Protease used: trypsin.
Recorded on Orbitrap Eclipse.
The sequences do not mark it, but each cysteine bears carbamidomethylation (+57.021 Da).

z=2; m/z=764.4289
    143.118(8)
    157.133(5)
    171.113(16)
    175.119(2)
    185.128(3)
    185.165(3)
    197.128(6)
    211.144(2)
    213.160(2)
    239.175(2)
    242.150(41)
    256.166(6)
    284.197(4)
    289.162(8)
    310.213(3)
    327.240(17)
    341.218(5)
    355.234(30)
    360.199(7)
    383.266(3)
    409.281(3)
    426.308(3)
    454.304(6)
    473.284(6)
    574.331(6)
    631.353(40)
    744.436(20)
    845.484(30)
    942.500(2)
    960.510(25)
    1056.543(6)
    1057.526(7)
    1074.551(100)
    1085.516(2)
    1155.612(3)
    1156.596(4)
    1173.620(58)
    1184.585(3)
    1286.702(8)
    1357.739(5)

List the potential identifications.
VAALVNDTIGTLAGGR 99%

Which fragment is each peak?
1074.551: y11, 1173.620: y12, 242.150: b3, 631.353: y7, 845.484: y9, 355.234: b4, 960.510: y10, 744.436: y8, 327.240: a4, 171.113: b2, 1286.702: y13, 143.118: a2, 289.162: y3, 1057.526: y11-NH3, 360.199: y4, 256.166: int(AAL), 574.331: y6, 1056.543: y11-H2O, 473.284: y5, 454.304: b5, 1357.739: y14, 157.133: int(AL-CO), 284.197: int(ALV), 1156.596: y12-NH3, 185.128: int(AL), 185.165: int(LV-CO), 426.308: a5, 1155.612: y12-H2O, 942.500: y10-H2O, 175.119: y1, 213.160: int(LV)